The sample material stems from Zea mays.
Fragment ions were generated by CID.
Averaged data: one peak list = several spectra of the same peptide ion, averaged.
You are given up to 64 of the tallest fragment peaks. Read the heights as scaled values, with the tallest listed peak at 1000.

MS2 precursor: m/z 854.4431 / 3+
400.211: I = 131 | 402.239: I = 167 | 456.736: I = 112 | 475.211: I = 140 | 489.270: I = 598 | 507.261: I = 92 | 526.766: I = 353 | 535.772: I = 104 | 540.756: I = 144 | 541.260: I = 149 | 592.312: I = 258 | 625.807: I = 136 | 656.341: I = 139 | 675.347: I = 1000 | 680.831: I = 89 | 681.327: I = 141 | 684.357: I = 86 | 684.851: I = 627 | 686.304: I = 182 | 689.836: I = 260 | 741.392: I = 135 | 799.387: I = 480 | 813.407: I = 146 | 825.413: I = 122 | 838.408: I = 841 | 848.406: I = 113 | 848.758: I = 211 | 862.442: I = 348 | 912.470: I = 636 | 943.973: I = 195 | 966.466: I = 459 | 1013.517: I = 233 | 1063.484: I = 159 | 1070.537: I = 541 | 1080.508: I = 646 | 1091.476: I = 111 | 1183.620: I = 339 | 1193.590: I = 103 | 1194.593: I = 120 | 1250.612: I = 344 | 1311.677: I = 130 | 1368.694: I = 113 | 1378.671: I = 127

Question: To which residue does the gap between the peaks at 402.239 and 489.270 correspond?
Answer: The residue matching the gap of 87.031 is serine (S), residue mass 87.032.

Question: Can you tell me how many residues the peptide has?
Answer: 22 residues.

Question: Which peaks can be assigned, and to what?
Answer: 402.239 y3, 489.270 y4, 675.347 y5, 838.408 y6, 966.466 y7, 1080.508 y8, 540.756 y8^2, 1193.590 y9, 1250.612 y10, 625.807 y10^2, 1378.671 y11, 689.836 y11^2, 825.413 y14^2, 475.211 b4, 686.304 b6, 799.387 b7, 912.470 b8, 1013.517 b9, 1070.537 b10, 1183.620 b11, 1311.677 b12, 1368.694 b13, 1063.484 y8-NH3, 680.831 y11-H2O^2, 681.327 y11-NH3^2, 848.758 precursor-NH3^3, 400.211 int TGIQ, 541.260 y8^2+i, 1194.593 y9+i

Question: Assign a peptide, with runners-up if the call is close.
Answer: VPYDPNLITGIQGLNQYWSNIR
Probability correct: 95%
Other candidates: n/a

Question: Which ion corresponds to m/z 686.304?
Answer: At m/z 686.304 the ion is b6, which denotes the first 6 residues (VPYDPN), charge 1+.